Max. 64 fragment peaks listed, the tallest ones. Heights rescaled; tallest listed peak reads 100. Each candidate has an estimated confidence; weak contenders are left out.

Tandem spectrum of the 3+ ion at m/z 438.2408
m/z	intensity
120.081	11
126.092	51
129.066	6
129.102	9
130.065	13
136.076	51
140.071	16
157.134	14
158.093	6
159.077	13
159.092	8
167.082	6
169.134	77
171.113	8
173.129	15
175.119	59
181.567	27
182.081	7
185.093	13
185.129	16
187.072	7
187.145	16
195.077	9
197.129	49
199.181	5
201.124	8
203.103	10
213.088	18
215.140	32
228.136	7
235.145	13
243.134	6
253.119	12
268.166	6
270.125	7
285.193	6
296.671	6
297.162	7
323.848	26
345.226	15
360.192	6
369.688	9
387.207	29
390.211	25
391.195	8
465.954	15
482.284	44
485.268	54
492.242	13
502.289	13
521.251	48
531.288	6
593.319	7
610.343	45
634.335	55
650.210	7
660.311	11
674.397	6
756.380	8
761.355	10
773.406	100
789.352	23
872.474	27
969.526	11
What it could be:
#1 ETLPVYQHK[+42.0106]R (near certain, 99%)
Mods: acetylation on K9; Formula: C59H93N17O17; Error: +5.4 ppm; Source protein: Probable ATP-dependent RNA helicase DHR2 (DHR2, P36009); Species: Saccharomyces cerevisiae; Observed mass: 1311.701 Da; Order taken from the database: E1-L3
Peak labels:
120.081	11	unassigned
126.092	51	immonium K(ac)-NH3
129.066	6	unassigned
129.102	9	unassigned
130.065	13	unassigned
136.076	51	immonium Y
140.071	16	unassigned
157.134	14	unassigned
158.093	6	y1-NH3
159.077	13	unassigned
159.092	8	unassigned
167.082	6	unassigned
169.134	77	unassigned
171.113	8	unassigned
173.129	15	unassigned
175.119	59	y1
181.567	27	unassigned
182.081	7	unassigned
185.093	13	unassigned
185.129	16	unassigned
187.072	7	unassigned
187.145	16	unassigned
195.077	9	unassigned
197.129	49	unassigned
199.181	5	unassigned
201.124	8	unassigned
203.103	10	a2
213.088	18	b2-H2O
215.140	32	unassigned
228.136	7	unassigned
235.145	13	unassigned
243.134	6	unassigned
253.119	12	unassigned
268.166	6	unassigned
270.125	7	unassigned
285.193	6	unassigned
296.671	6	unassigned
297.162	7	y4-NH3^2
323.848	26	y7^3
345.226	15	y2
360.192	6	int(PVY)
369.688	9	unassigned
387.207	29	y5^2
390.211	25	unassigned
391.195	8	unassigned
465.954	15	unassigned
482.284	44	y3
485.268	54	y7^2
492.242	13	unassigned
502.289	13	unassigned
521.251	48	unassigned
531.288	6	unassigned
593.319	7	y4-NH3
610.343	45	y4
634.335	55	unassigned
650.210	7	unassigned
660.311	11	unassigned
674.397	6	unassigned
756.380	8	y5-NH3
761.355	10	unassigned
773.406	100	y5
789.352	23	unassigned
872.474	27	y6
969.526	11	y7

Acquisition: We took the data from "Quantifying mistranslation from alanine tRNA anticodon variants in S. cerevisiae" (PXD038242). The sample was prepared from Saccharomyces cerevisiae. Conditions of this sample: material: cells; medium: medium lacking leucine and uracil. enzyme=trypsin. The mass spectrometer used was Orbitrap Eclipse, with HCD as the fragmentation method.